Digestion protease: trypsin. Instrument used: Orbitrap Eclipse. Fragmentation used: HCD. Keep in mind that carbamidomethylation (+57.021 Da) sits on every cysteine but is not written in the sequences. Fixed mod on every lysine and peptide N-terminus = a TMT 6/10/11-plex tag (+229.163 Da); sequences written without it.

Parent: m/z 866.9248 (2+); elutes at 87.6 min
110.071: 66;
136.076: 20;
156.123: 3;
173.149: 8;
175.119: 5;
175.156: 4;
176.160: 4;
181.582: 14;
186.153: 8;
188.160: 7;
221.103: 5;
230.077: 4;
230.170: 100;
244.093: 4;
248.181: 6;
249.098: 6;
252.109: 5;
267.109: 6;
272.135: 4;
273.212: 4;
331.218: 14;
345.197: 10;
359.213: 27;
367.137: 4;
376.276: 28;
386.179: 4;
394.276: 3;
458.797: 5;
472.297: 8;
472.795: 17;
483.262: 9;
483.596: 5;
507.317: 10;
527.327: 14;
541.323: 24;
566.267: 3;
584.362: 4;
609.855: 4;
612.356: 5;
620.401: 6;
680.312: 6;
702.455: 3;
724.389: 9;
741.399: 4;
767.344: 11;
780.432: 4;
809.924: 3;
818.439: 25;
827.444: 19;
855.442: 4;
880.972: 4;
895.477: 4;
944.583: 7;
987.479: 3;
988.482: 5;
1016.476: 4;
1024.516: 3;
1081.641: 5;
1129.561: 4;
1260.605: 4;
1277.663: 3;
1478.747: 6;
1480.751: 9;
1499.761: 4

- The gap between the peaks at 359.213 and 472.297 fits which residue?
  The spacing comes out at 113.084. That corresponds to leucine or isoleucine (L/I), residue mass 113.084.

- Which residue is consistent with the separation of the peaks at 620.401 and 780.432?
  Gap: 160.031 | Match: cysteine (C) with carbamidomethylation | Residue mass: 160.031

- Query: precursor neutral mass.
  1731.835 Da; that is (m/z − 1.00728) times 2.

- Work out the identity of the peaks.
  y1 +K 376.28; y2 +M 507.32; y3 +L 620.40; y4 +C 780.43; b1 +E 359.21; b2 +L 472.30; b3-H3PO4 541.32; b4-H3PO4 612.36; b5-H3PO4 741.40; b6-H3PO4 855.44; a1 331.22; whole tag 230.17

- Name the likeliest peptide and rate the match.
  ELS[+79.9663]AENCLMK
Confidence: confident, 99%
Not ruled out: none found

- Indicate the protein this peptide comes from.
  Protein HIRA (PF3D7_0501800, Q8I482), residues 737 to 746.

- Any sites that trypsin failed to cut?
  Missed cleavages: none.

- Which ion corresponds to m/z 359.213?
  Ion: b1. m/z: 359.213. Corresponds to the first residue (E), charge 1+.

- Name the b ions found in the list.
  b1 and b2.